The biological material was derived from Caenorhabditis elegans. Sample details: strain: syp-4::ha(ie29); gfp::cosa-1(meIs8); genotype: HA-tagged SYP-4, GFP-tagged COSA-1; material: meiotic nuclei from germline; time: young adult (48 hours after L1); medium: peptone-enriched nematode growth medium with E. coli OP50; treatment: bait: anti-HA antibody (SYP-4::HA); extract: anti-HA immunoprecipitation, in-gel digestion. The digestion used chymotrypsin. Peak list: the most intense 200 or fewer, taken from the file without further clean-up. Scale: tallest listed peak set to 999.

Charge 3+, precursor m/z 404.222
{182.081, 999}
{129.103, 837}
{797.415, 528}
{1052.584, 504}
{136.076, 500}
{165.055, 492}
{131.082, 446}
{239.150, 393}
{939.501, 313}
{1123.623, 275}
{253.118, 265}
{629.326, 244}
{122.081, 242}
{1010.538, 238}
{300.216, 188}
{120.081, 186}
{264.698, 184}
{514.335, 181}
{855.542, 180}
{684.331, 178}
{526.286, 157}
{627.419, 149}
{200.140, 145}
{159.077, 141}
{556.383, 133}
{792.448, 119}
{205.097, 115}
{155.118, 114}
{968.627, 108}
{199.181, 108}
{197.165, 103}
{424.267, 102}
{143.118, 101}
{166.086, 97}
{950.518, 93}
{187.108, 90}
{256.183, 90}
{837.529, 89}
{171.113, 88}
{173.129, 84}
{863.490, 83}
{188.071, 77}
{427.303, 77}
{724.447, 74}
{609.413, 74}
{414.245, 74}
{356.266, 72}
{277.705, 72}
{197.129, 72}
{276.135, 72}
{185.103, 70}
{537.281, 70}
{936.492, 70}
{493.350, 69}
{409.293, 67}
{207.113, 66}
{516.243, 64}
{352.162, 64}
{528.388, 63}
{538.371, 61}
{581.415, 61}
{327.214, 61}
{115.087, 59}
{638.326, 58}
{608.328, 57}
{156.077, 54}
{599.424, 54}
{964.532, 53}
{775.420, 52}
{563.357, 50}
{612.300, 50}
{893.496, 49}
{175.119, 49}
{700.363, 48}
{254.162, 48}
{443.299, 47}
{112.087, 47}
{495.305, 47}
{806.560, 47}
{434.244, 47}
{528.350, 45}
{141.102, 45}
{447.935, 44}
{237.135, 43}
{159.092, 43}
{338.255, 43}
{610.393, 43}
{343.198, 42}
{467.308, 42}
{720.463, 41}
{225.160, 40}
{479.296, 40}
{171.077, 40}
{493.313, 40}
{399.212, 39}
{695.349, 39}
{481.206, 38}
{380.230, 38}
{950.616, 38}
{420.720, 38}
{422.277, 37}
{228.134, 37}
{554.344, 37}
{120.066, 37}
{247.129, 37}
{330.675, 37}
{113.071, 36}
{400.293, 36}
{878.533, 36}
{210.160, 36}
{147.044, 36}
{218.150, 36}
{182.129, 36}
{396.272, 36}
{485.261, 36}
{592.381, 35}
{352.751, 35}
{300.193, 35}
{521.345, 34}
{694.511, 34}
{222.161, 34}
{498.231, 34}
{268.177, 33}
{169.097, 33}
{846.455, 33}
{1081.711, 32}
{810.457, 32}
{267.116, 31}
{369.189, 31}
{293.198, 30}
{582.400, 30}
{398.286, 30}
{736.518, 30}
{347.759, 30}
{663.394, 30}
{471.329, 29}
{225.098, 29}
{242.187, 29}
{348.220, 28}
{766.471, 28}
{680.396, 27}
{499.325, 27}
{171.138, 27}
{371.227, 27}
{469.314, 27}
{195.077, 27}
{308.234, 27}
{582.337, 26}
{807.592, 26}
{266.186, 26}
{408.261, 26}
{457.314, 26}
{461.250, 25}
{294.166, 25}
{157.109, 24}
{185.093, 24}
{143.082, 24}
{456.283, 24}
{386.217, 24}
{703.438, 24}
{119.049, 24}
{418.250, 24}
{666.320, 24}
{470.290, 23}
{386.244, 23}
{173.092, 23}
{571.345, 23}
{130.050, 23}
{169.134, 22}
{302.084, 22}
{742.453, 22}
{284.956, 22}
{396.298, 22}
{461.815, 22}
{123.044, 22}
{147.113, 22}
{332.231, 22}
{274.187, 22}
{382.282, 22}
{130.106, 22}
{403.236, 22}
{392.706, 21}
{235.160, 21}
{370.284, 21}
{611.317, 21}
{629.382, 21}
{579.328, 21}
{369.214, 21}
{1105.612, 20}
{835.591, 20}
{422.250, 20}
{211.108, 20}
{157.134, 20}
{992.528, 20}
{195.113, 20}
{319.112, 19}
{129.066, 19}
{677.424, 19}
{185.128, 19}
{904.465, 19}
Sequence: SAVRPAPRDEL (prob. 0.99)
PTMs: none; Formula: C51H87N17O17; Explained intensity: 17%; Cleavages seen: 7 of 10; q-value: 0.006; Protein match: Nucleolar GTP-binding protein 1 (nog-1, O44411); Position in protein: 615-625; Residues whose order the peaks leave open: V3-R4, P7-R8, E10-L11
Fragment assignments: y5 (629.326); y6 (700.363); y7 (797.415); y7(2+) (399.212); y9 (1052.584); y10 (1123.623); b2 (159.077); b4 (414.245); b6 (582.337); b8(2+) (418.250); b9 (950.518); y5-18 (611.317); y5-17 (612.300); y8-17 (936.492); y10-18 (1105.612); a2 (131.082); a6 (554.344); R-17 immonium (112.087)